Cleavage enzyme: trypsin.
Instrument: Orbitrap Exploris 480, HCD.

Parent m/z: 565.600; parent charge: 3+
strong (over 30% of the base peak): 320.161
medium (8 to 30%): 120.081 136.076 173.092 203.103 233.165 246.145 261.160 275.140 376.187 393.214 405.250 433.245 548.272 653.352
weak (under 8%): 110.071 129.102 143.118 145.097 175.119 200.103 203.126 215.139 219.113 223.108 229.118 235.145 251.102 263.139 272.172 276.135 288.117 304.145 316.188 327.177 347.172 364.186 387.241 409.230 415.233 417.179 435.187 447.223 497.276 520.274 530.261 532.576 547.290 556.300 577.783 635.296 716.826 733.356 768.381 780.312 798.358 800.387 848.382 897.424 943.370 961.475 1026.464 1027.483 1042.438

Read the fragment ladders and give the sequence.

With a charge of 3+, the precursor at m/z 565.600 amounts to 1693.778 Da as a neutral molecule.

y ions in order from the C-terminus, measured from water plus a proton (19.018):
y1 175.119: +156.101 = R
y2 272.172: +97.053 = P
y3 409.230: +137.058 = H
y4 556.300: +147.070 = F
y5 653.352: +97.052 = P
y6 768.381: +115.029 = D
y7 897.424: +129.043 = E
y8 1026.464: +129.040 = E
Step from the last y ion to MH+: 668.32 = a gap, left open

b series, reading in from the N-terminus, initial value a proton (1.007):
b2 263.139: +262.132 = a mass that would fit V + Y
b? 798.358: +535.219 = a gap, left open
b? 1042.438: +244.080 = a mass that would fit D + E, or M(+15.99) + P

Given the precursor mass, the b ion at 263.139 and the y ion at 1026.464 break bonds that are 406.19 apart: a gap, left open

These singly charged ions give only part of the sequence: <gap 262.132><gap 406.19>EEDPFHPR.

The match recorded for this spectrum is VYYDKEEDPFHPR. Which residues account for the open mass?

VY accounts for the 262.132 gap (calc. 262.132).
YDK accounts for the 406.19 gap (calc. 406.185).
The peptide's calculated mass is 1693.774 Da.

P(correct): 99%
Assignments:
* 110.071 = Imm-H
* 120.081 = Imm-F
* 136.076 = Imm-Y
* 175.119 = y1
* 235.145 = a2
* 263.139 = b2
* 272.172 = y2
* 327.177 = y5²⁺
* 409.230 = y3
* 532.576 = y12³⁺
* 556.300 = y4
* 577.783 = y9²⁺
* 635.296 = y10²⁺
* 653.352 = y5
* 716.826 = y11²⁺
* 768.381 = y6
* 798.358 = b6
* 897.424 = y7
* 1026.464 = y8
* 1042.438 = b8